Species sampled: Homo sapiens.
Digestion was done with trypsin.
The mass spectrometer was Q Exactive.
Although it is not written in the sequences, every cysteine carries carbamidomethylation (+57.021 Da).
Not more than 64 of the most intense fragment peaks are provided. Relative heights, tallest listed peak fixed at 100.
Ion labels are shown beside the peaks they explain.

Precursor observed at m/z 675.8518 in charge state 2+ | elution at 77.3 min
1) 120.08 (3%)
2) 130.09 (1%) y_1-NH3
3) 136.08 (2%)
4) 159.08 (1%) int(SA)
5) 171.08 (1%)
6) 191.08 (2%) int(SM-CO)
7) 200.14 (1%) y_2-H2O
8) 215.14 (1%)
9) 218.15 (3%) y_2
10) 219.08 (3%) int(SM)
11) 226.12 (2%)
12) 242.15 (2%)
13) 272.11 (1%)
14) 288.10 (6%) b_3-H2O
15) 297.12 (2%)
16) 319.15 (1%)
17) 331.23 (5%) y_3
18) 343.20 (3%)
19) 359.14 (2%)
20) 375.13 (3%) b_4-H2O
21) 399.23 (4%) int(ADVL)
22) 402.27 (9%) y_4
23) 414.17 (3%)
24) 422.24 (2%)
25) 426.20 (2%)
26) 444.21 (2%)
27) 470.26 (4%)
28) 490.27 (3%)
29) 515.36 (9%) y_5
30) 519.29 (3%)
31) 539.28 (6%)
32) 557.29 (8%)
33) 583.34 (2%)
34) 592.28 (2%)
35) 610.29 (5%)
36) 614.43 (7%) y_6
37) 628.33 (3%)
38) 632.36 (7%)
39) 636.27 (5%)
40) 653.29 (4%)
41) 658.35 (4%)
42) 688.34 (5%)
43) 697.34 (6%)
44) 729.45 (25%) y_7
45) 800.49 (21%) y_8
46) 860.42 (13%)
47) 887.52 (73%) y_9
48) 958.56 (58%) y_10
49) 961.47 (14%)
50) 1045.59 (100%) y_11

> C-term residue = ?
The residue is lysine (K).

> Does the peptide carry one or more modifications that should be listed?
Modifications to report: none.

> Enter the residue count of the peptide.
Number of residues: 14.

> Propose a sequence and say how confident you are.
- SSMSASADVLALAK	secure, 99%

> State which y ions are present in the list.
y2, y3, y4, y5, y6, y7, y8, y9, y10 and y11.

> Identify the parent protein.
Putative cytochrome b-c1 complex subunit Rieske-like protein 1 (UQCRFS1P1, P0C7P4), residues 147 to 160; number of other genes with the same peptide: 1.